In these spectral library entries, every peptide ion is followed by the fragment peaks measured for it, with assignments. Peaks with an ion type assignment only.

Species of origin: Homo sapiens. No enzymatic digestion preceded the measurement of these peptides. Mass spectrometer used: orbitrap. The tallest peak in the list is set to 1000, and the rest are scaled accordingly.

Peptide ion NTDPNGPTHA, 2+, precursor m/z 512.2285
• [693.330,1000] (y(7))
• [216.097,351] (b(2))
• [482.234,229] (y(5))
• [188.103,219] (a(2))
• [676.304,172] (y(7)-NH3)
• [808.355,139] (y(8))
• [199.071,131] (b(2)-NH3)
• [596.277,125] (y(6))
• [227.113,114] (y(2))
• [198.087,112] (b(2)-H2O)
• [87.056,111] (a(1))
• [88.040,110] (imm(D))
• [313.114,93] (b(3)-H2O)
• [604.284,80] (internal-PNGPTH)
• [110.071,67] (imm(H))
• [425.214,64] (y(4))
• [579.250,49] (y(6)-NH3)
• [314.098,48] (b(3)-NH3)
• [74.061,45] (imm(T))
• [675.315,42] (y(7)-H2O)
• [212.103,31] (internal-PN)
• [217.082,26] (internal-TD)
• [331.125,22] (b(3))
Probability: 0.99

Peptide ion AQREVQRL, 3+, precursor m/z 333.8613
• [911.507,1000] (y(7)-NH3)
• [928.531,972] (y(7))
• [800.473,411] (y(6))
• [416.263,331] (y(3))
• [86.097,293] (imm(L/I))
• [455.765,174] (y(7)-H2O++)
• [132.102,92] (y(1))
• [84.045,92] (imm(E-H2O))
• [515.328,80] (y(4))
• [288.201,73] (y(2))
Probability: 0.99

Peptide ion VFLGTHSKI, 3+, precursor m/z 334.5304
• [72.081,1000] (imm(V))
• [120.081,979] (imm(F))
• [86.097,634] (imm(L/I))
• [642.357,436] (y(6))
• [233.165,323] (internal-FL-CO)
• [219.149,172] (a(2))
• [1001.575,164] (precursor)
• [624.347,157] (y(6)-H2O)
• [755.445,141] (y(7))
• [383.166,105] (internal-GTHS)
• [110.071,76] (imm(H))
• [484.285,71] (y(4))
• [296.135,67] (internal-GTH)
• [347.229,59] (y(3))
• [132.102,59] (y(1))
• [261.158,51] (internal-FL)
• [737.431,46] (y(7)-H2O)
• [84.081,46] (imm(K-NH3))
• [225.098,44] (internal-HS)
• [216.133,42] (internal-SK)
• [353.192,36] (internal-HSK)
• [260.197,30] (y(2))
• [171.113,30] (internal-LG)
• [278.124,28] (internal-GTH-H2O)
Probability: 0.99

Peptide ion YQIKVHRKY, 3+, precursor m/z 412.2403
• [136.076,1000] (imm(Y))
• [1054.616,331] (y(8)-NH3)
• [830.498,216] (y(6))
• [1234.696,206] (precursor)
• [702.405,189] (y(5))
• [943.581,174] (y(7))
• [603.334,159] (y(4))
• [527.319,79] (b(8)++)
• [86.096,53] (imm(L/I))
• [1071.646,46] (y(8))
• [466.276,38] (y(3))
• [110.072,35] (imm(H))
• [518.807,24] (b(8)-NH3++)
• [292.129,24] (b(2))
• [521.331,19] (internal-KVHR)
Probability: 0.99